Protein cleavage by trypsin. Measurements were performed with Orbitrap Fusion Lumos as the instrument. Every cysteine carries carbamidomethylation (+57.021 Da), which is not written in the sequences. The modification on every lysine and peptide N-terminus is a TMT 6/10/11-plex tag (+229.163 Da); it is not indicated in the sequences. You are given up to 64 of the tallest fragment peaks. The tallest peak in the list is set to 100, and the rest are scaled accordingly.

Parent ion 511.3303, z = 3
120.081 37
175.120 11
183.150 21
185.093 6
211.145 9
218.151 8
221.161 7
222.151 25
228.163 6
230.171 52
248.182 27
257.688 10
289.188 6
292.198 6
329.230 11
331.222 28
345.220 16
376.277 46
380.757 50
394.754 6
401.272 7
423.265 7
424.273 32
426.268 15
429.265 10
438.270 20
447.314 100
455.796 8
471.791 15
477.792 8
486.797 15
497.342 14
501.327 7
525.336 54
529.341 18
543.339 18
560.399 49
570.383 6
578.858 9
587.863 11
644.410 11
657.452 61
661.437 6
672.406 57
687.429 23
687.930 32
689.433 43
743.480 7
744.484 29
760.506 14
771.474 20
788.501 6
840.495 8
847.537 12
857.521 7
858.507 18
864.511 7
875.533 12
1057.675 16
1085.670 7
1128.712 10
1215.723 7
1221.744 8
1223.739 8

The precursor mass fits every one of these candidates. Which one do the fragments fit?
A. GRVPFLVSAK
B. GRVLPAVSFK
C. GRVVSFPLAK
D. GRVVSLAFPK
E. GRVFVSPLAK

Answer: E
Matched b and y ions by option: 6 for A, 3 for B, 12 for C, 3 for D and 17 for E.

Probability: 99%
Annotation:
120.081 Imm-F
183.150 internal-PL-CO
185.093 internal-SP
211.145 internal-PL
222.151 b2^2
230.171 tag ion
329.230 y4^2
345.220 b4^2
376.277 y1
394.754 b5^2
426.268 b2-NH3
429.265 b6-H2O^2
438.270 b6^2
447.314 y2
477.792 b7-H2O^2
486.797 b7^2
525.336 b3-NH3
543.339 b8^2
560.399 y3
578.858 b9^2
657.452 y4
661.437 a4
672.406 b4-NH3
689.433 b4
744.484 y5
760.506 a5
771.474 b5-NH3
788.501 b5
847.537 a6
857.521 b6-H2O
858.507 b6-NH3
875.533 b6
1057.675 a8
1085.670 b8